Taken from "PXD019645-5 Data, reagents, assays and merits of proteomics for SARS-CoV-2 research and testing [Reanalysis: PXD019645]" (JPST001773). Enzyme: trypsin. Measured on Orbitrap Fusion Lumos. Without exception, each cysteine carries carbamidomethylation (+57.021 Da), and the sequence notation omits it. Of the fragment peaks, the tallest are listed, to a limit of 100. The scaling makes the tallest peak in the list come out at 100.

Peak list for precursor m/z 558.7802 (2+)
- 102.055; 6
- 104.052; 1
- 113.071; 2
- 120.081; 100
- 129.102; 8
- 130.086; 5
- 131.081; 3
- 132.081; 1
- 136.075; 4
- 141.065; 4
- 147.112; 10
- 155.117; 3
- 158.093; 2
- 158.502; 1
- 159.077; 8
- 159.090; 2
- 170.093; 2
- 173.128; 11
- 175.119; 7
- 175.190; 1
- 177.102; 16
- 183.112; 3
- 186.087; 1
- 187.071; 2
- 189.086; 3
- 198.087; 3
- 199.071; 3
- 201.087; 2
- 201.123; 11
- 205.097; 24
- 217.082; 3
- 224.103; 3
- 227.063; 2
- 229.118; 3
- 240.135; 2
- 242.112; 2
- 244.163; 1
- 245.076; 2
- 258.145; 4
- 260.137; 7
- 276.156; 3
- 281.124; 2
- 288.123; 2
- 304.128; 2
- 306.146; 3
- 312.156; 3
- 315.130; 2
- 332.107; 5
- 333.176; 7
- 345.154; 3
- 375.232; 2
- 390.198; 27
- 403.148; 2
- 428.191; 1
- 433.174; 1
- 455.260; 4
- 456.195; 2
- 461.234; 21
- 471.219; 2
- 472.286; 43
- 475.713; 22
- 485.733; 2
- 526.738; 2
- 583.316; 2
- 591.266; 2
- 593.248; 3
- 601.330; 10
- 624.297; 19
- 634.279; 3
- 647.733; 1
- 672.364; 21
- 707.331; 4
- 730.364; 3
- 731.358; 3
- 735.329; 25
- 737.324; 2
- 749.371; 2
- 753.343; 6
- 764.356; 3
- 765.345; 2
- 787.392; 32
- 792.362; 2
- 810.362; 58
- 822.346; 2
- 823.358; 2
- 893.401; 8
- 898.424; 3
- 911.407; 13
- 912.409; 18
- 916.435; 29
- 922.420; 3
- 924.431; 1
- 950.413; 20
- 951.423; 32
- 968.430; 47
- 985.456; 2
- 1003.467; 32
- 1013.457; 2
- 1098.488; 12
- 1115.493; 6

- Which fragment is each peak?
  - y_1 +R, 175.119
- y_3 +TV, 375.232
- y_4 +P, 472.286
- y_5 +E, 601.330
- y_6 +A, 672.364
- y_7 +D, 787.392
- y_8 +E, 916.435
- y_9 +S, 1003.467
- b_2 +LS, 201.123
- y_1-NH3, 158.093
- y_4-NH3, 455.260
- y_5-H2O, 583.316
- y_8-H2O, 898.424
- y_9-H2O, 985.456
- b_2-H2O, 183.112
- b_3-H2O, 312.156
- b_9-H2O, 924.431
- a_2, 173.128
- int SED, 332.107
- int SEDA, 403.148
- E immonium, 102.055

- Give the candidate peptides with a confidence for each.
    LSEDAEPTVR	very strong, 99%

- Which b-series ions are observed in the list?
  b2.